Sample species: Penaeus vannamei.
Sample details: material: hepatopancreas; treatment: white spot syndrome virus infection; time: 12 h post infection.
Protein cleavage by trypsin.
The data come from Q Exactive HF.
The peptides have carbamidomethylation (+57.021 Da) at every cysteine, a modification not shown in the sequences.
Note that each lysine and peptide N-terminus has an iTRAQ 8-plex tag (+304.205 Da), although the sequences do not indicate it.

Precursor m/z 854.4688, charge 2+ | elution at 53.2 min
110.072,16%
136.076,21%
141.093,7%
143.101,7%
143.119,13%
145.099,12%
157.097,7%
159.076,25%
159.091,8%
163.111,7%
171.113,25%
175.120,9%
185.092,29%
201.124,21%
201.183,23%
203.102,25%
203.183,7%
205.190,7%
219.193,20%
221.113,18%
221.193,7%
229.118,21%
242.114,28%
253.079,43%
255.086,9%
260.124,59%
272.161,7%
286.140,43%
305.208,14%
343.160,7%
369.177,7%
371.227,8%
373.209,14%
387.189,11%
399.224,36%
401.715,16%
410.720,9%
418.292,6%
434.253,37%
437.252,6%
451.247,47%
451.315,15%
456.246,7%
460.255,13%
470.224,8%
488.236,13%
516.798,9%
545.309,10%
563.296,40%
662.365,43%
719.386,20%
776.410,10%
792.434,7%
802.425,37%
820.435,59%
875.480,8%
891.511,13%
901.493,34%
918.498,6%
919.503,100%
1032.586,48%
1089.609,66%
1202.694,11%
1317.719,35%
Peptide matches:
1) EEVGTVIGIDLGTT - 99%
Modified residues: only the fixed ones
Formula: C67[13C]7H126N17[15N]O27
Calculated mass: 1706.9245 Da
Error: -0.9 ppm
Bonds covered: 11 of 13
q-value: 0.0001
Stretches of unproven order: L11-G12
Interpreted peaks: 221.11 y2, 434.25 b1, 563.30 b2, 662.37 b3, 719.39 b4, 820.44 b5, 919.50 b6, 1032.59 b7, 1089.61 b8, 1202.69 b9, 1317.72 b10, 203.10 y2-H2O, 260.12 y3-H2O, 373.21 y4-H2O, 488.24 y5-H2O, 802.43 b5-H2O, 901.49 b6-H2O, 891.51 a6, 143.12 int. IG-CO, 157.10 int. VG, 159.08 int. GT, 171.11 int. IG, 201.12 int. TV, 229.12 int. EV, 272.16 int. LGT, 286.14 int. EVG, 371.23 int. GTVI, 387.19 int. EVGT, 399.22 int. IGID